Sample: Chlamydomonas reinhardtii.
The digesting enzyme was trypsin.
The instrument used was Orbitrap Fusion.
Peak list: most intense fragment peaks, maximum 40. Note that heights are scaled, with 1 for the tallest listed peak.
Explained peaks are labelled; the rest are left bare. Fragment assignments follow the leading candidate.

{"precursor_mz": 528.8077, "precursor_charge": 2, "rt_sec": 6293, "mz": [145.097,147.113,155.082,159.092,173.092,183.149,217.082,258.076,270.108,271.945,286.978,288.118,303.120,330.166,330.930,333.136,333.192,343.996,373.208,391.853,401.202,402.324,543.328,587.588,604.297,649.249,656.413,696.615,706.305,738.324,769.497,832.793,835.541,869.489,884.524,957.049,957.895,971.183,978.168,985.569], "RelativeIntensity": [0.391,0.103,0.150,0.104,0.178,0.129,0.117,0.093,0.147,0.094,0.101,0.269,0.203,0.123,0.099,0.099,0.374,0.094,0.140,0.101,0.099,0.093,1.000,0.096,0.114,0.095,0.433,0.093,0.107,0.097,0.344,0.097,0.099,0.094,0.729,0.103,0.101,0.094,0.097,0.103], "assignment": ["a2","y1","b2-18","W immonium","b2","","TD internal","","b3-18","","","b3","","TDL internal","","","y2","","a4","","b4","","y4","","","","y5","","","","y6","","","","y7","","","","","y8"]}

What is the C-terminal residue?
The residue is lysine (K).

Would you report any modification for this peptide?
No, none to report.

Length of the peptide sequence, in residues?
Peptide length = 9 residues.

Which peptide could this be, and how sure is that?
ATDLLPLWK [confident, 99%]

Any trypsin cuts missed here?
None present.